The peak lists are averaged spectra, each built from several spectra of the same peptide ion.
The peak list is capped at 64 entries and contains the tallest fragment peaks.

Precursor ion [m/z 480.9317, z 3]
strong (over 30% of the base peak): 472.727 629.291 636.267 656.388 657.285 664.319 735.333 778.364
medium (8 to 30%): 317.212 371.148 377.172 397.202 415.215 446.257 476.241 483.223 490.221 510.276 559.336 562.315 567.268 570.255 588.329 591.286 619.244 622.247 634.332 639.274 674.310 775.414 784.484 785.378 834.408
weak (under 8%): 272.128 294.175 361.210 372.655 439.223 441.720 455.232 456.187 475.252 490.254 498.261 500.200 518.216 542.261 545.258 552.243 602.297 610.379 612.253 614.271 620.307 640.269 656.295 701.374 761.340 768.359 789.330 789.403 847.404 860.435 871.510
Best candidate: RDPNSSKPLEGLK
Probability: 99%
Modifications: none
Chemical formula: C61H105N19O21
Calculated mass: 1439.7732 Da
Matched intensity: 37%
Backbone bonds with an ion: 9 of 12
Order not shown by the fragments: R1-D2, P3-N4, L12-K13
Interpreted peaks: 317.212 (y_3), 446.257 (y_4), 559.336 (y_5), 656.388 (y_6), 784.484 (y_7), 871.510 (y_8), 272.128 (b_2), 483.223 (b_4), 570.255 (b_5), 657.285 (b_6), 785.378 (b_7), 441.720 (b_8 2+), 498.261 (b_9 2+), 591.286 (b_11 2+), 634.332 (y_12-NH3 2+), 552.243 (b_5-H2O), 639.274 (b_6-H2O), 640.269 (b_6-NH3), 768.359 (b_7-NH3), 455.232 (a_4), 542.261 (a_5), 629.291 (a_6), 475.252 (precursor-NH3 3+), 397.202 (PLEG internal)

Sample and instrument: The sample derives from Zea mays. The spectra were recorded with CID fragmentation.